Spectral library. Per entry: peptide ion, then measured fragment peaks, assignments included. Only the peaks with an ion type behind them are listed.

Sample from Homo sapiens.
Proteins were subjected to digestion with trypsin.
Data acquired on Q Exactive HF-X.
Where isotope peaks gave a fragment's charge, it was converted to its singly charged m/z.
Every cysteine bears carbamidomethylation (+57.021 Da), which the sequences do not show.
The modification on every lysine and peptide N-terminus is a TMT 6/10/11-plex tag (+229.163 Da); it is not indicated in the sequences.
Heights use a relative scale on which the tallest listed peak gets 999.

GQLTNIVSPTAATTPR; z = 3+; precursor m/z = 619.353
(175.119 226) "y1";
(230.171 999) "cleaved tag";
(255.146 185) "y2-17";
(272.172 103) "y2";
(415.251 328) "b2";
(528.336 246) "b3";
(545.306 111) "y5";
(611.373 199) "b4-18";
(616.343 156) "y6";
(629.384 313) "b4";
(715.431 96) "a5";
(717.391 141) "y7";
(725.417 126) "b5-18";
(743.427 920) "b5";
(814.444 281) "y8";
(828.516 88) "a6";
(856.511 195) "b6";
(901.477 148) "y9";
(1000.544 115) "y10"
Probability: 0.99

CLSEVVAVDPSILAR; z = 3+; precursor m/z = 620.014
(143.118 102) "int. VA-28";
(171.113 88) "int. VA";
(175.119 213) "y1";
(185.093 73) "int. PS";
(230.171 429) "cleaved tag";
(280.167 64) "int. PSI-18";
(298.177 84) "int. PSI";
(390.202 130) "b1";
(503.286 120) "b2";
(559.358 87) "y5";
(572.308 92) "b3-18";
(590.319 119) "b3";
(656.411 999) "y6";
(691.369 133) "a4";
(701.349 93) "b4-18";
(719.362 851) "b4";
(818.430 528) "b5"
Probability: 0.99

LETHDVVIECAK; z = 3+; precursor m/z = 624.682
(110.072 139) "immonium H";
(230.171 186) "cleaved tag";
(253.094 25) "int. HD";
(343.256 24) "b1";
(376.277 107) "y1";
(447.314 77) "y2";
(462.754 66) "b6^2+";
(472.298 60) "b2";
(573.347 96) "b3";
(607.345 94) "y3";
(682.411 150) "a4";
(692.395 22) "b4-18";
(710.406 131) "b4";
(736.389 102) "y4";
(825.433 999) "b5";
(849.474 31) "y5";
(924.501 21) "b6";
(1023.571 29) "b7"
Probability: 0.99